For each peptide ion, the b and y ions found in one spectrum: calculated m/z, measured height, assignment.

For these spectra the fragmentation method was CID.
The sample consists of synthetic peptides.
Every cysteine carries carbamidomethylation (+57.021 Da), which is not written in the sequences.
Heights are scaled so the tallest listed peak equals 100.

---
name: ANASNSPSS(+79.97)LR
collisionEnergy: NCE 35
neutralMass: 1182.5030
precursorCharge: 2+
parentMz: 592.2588
mz: [175.119,186.087,257.124,288.203,344.156,420.684,455.201,458.199,464.200,499.719,545.231,556.740,639.286,642.284,726.318,729.316,840.361,927.393,998.430,1009.399]
intensity: [7,15,20,13,11,2,11,19,3,23,24,10,100,2,66,3,38,46,23,5]
ann: ["y_1+","b_2+","b_3+","y_2+","b_4+","y_7++","y_3+","b_5+","y_8++","y_9++","b_6+","y_10++","y_5+","b_7+","y_6+","b_8+","y_7+","y_8+","y_9+","b_10+"]

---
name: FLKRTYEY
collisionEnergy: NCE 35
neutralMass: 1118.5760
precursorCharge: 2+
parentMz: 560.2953
mz: [182.081,261.160,311.124,323.705,389.255,405.237,430.219,469.758,474.187,486.761,545.356,646.404,731.336,809.467,859.431,938.509,972.515]
intensity: [8,11,2,2,1,7,35,100,1,25,16,5,23,27,56,18,4]
ann: ["y_1+","b_2+","y_2+","b_5++","b_3+","b_6++","y_6++","b_7++","y_3+","y_7++","b_4+","b_5+","y_5+","b_6+","y_6+","b_7+","y_7+"]

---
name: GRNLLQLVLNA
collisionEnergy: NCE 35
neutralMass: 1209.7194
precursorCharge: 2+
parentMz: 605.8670
mz: [204.098,317.182,328.173,341.703,398.245,416.250,441.257,447.780,504.322,529.334,554.341,561.343,577.356,657.393,682.399,770.477,795.484,894.552,1007.636]
intensity: [14,33,2,1,5,10,7,28,58,13,18,51,18,11,24,4,31,100,59]
ann: ["y_2+","y_3+","b_3+","b_6++","b_7++","y_4+","b_4+","b_8++","b_9++","y_5+","b_5+","b_10++","y_10++","y_6+","b_6+","y_7+","b_7+","b_8+","b_9+"]